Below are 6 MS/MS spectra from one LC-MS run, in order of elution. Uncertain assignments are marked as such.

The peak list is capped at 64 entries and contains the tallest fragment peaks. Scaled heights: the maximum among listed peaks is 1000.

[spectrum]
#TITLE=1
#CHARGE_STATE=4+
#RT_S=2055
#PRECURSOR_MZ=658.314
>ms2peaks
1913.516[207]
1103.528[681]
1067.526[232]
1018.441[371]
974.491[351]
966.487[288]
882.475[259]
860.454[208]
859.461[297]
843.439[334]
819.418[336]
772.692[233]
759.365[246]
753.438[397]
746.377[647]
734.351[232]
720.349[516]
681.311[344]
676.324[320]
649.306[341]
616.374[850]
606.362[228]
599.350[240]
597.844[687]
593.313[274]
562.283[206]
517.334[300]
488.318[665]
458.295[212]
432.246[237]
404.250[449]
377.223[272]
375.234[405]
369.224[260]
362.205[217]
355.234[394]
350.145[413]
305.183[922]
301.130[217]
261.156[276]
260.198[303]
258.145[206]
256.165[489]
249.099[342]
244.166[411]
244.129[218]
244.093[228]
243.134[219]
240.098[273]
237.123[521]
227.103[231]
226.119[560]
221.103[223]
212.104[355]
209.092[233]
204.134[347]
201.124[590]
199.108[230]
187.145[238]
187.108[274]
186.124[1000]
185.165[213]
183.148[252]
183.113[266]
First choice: [+57.0215]-ADKDYHFKVDNDENEHQLSLR (very low, 15%); or ADKDYHFKVDNDE[+57.0215]NEHQLSLR (very low, 5%); or ADKDYHFKVDND[+57.0215]ENEHQLSLR (very low, 5%); or something else (moderate, 75%)
Positional isomers that this scan does not fully resolve.
Observed mass: 2629.227 Da
Fragment annotation for the leading candidate: 244.093 -> b(2); 375.234 -> y(3); 377.223 -> y(6) 2+; 488.318 -> y(4); 599.350 -> y(5)-NH3; 616.374 -> y(5); 753.438 -> y(6); 882.475 -> y(7)

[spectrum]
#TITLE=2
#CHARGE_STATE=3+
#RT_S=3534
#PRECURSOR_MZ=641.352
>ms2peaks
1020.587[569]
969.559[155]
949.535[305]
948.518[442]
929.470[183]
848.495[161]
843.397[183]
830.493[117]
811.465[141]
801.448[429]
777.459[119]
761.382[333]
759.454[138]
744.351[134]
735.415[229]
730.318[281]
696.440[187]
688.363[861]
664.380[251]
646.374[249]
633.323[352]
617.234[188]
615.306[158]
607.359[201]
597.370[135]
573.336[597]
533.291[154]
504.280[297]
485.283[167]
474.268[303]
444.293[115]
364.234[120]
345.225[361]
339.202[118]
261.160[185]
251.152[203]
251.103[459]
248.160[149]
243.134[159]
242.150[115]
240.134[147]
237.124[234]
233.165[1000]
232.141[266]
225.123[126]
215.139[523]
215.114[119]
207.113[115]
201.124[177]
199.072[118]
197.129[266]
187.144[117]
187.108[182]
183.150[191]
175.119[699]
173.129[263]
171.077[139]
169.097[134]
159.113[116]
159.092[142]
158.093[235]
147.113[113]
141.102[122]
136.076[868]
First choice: KQIVAGVN[+0.9840]YFLDVELGR (very high, 98%)
Molecular formula: C88H140N22O26 | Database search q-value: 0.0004 | Observed mass: 1921.034 Da | Residues the ladder does not order: K1-G6
Fragment annotation: 136.076 -> Y immonium; 158.093 -> y(1)-NH3; 175.119 -> y(1); 215.114 -> y(2)-NH3; 232.141 -> y(2); 240.134 -> b(2)-NH3; 345.225 -> y(3); 474.268 -> y(4); 573.336 -> y(5); 597.370 -> b(6); 688.363 -> y(6); 696.440 -> b(7); 801.448 -> y(7); 811.465 -> b(8); 948.518 -> y(8)

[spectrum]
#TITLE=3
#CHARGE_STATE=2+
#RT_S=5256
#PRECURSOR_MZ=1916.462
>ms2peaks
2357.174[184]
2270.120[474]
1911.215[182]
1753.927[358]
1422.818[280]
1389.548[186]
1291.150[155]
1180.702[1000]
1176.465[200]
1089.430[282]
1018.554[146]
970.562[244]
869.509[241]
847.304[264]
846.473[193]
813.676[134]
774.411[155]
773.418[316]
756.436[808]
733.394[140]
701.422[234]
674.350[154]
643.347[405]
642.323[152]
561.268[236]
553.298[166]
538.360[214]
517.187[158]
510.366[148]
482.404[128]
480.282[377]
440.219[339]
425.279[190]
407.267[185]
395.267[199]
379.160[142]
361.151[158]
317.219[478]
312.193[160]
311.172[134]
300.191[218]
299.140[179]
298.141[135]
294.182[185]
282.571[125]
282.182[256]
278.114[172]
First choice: VLSLYNTINPEASASPC[+57.0215]C[+57.0215]VSQ[+0.9840]DLEPLTILYYIGK picked at isotope +2 (high, 90%)
Molecular formula: C171H269N39O56S2 | Observed mass: 3830.909 Da (M+2 peak) | Residues the ladder does not order: V1-S3, L4-N9, P10-A14, P16-V19, S20-D22, L23-E24, P25-L26, I32-K34
Fragment annotation: 278.114 -> internal YN; 282.182 -> b(3)-H2O; 294.182 -> internal PLT-H2O; 298.141 -> internal PEA; 300.191 -> b(3); 312.193 -> internal PLT; 317.219 -> y(3); 361.151 -> internal YNT-H2O; 379.160 -> internal YNT; 395.267 -> b(4)-H2O; 425.279 -> internal PLTI; 440.219 -> internal LYY; 480.282 -> y(4); 517.187 -> internal PC[+57.0215]C[+57.0215]V; 538.360 -> internal PLTIL; 643.347 -> y(5); 701.422 -> internal PLTILY; 756.436 -> y(6); 773.418 -> b(7)-H2O; 774.411 -> b(7)-NH3; 869.509 -> y(7); 970.562 -> y(8); 1018.554 -> b(9); 1180.702 -> y(10); 1422.818 -> y(12); 1753.927 -> y(15); 2270.120 -> y(19); 2357.174 -> y(20)

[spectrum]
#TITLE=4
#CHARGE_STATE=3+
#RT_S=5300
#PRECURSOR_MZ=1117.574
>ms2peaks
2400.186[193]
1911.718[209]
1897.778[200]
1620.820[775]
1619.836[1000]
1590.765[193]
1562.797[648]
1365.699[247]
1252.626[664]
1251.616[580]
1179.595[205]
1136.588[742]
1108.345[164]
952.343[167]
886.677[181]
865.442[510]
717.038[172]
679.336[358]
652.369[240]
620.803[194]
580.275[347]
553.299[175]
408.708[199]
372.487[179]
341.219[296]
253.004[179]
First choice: QLVETVSC[+57.0215]GGNLLMNIGPTLDGTISVVFEER picked at isotope +2 (high, 85%); or something else (very low, 15%)
Molecular formula: C144H238N38O49S2 | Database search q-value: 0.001 | Observed mass: 3349.700 Da (M+2 peak) | Residues the ladder does not order: Q1-V3, E4-I16, P18-L20, G22-I24, S25-V26, F28-R31
Fragment annotation: 341.219 -> b(3); 553.299 -> b(5)-H2O; 580.275 -> y(4); 652.369 -> b(6)-H2O; 679.336 -> y(5); 865.442 -> y(7); 1136.588 -> y(10); 1179.595 -> y(22)-NH3 2+; 1251.616 -> y(11); 1252.626 -> y(11) 13C; 1562.797 -> y(14); 1619.836 -> y(15)

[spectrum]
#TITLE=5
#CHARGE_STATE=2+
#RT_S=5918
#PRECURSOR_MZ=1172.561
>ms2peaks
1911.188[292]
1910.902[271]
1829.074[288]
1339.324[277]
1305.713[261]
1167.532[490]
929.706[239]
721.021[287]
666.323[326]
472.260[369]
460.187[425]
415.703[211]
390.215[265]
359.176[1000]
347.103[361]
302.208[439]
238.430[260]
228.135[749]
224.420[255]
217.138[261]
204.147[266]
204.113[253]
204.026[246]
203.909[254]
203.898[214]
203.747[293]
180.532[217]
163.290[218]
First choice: [+43.0058]-ALMLC[+57.0215]EGLFVADVTDFEGWK (low, 40%); or something else (low, 60%)
Observed mass: 2343.107 Da
Fragment annotation: 228.135 -> b(2); 347.103 -> internal C[+57.0215]EG; 359.176 -> b(3); 390.215 -> y(3); 460.187 -> internal LC[+57.0215]EG; 472.260 -> b(4); 666.323 -> y(5); 1167.532 -> y(10)

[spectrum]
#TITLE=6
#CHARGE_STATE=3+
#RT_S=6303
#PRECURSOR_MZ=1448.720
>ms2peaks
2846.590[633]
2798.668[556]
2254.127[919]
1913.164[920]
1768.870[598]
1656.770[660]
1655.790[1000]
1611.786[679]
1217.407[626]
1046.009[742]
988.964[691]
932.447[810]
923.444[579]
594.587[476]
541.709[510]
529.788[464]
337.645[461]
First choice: AIEDTRPAGC[+57.0215]AEQLVHNNLPTTSVIMC[+57.0215]FVDEVWSTLLR picked at isotope +1 (low, 50%); or AIEDTRPAGC[+57.0215]AEQLVHN[+0.9840]NLPTTSVIMC[+57.0215]FVDEVWSTLLR (very low, 10%); or something else (low, 40%)
The 1 Da shift has two readings: isotope or deamidation.
Observed mass: 4343.138 Da (M+1 peak)
Fragment annotation for the leading candidate: 988.964 -> b(18) 2+; 1611.786 -> b(15); 1655.790 -> y(13); 1768.870 -> y(14); 2254.127 -> y(19)

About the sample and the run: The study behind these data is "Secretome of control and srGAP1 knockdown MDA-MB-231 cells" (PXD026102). The sample comes from Homo sapiens. Recorded for this sample: strain: MDA-MB-231; material: conditioned medium (secretome); health: breast cancer; time: 48 h conditioning. Proteins were subjected to digestion with trypsin. Tandem mass spectra were obtained on Q Exactive HF.